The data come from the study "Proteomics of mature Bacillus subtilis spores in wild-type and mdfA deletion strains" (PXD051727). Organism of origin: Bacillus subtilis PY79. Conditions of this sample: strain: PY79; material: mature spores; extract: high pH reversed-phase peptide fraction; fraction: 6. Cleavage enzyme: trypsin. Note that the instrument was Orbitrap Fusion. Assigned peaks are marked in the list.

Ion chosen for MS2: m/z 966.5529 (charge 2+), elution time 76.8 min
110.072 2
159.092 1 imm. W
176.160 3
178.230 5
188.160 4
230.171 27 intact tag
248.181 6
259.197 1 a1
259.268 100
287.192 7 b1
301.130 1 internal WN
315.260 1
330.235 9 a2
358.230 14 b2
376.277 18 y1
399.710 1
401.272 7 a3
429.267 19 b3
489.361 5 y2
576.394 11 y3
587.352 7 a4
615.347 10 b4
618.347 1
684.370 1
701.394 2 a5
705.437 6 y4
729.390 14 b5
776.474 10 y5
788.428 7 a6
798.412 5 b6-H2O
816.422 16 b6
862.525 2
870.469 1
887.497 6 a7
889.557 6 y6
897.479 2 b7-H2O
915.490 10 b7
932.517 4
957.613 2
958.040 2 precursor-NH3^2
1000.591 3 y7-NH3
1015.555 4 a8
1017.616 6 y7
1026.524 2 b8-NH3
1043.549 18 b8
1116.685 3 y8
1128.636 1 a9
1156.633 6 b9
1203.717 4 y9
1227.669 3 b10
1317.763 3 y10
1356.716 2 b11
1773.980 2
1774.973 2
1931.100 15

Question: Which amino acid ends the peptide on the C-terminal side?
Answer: K = lysine.

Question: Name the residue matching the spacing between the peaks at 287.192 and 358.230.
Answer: The distance between the peaks is 71.038, which fits the residue mass of alanine (A), 71.037.

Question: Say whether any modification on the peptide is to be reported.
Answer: Yes; a TMT 6/10/11-plex tag on the N-terminus and a TMT 6/10/11-plex tag on K14.

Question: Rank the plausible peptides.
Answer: (+229.16)-GAAWNSVQIAESLK(+229.16) (prob. 99%)

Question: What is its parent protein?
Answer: Aspartate-semialdehyde dehydrogenase (asd, Q04797), residues 328 to 341.

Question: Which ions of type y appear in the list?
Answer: y1, y2, y3, y4, y5, y6, y7, y8, y9 and y10.

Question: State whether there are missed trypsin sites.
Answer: Count: 0.

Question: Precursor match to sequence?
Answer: The theoretical value, m/z 966.5514, yields a relative error of +1.6 ppm.